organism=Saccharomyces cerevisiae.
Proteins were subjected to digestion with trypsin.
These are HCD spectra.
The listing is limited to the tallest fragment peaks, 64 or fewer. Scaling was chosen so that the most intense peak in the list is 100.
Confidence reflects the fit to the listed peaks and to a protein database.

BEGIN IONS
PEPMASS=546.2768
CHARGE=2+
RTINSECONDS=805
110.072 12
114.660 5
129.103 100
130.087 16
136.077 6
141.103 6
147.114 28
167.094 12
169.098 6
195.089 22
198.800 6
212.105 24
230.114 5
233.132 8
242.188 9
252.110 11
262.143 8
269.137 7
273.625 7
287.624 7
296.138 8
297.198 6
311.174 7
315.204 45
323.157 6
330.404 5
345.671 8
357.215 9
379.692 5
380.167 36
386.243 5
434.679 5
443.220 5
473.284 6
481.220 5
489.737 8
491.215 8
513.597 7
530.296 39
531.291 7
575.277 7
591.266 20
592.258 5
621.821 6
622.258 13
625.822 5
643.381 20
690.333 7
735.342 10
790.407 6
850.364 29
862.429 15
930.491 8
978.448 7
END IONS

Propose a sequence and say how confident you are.
LKDIMNDDK, 0.99

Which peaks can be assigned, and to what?
129.103 [y1-H2O]; 130.087 [y1-NH3]; 147.114 [y1]; 242.188 [b2]; 262.143 [y2]; 357.215 [b3]; 481.220 [y8-NH3^2]; 489.737 [y8^2]; 491.215 [y4]; 622.258 [y5]; 735.342 [y6]; 850.364 [y7]; 978.448 [y8]
Probably co-isolated: GHGQPNVGTM(+15.99)LGSAPAK (3+, m/z 546.61): 195.089 [b2]; 252.110 [b3]; 315.204 [y3]; 386.243 [y4]; 530.296 [y6]; 591.266 [b6]; 643.381 [y7]; 690.333 [b7]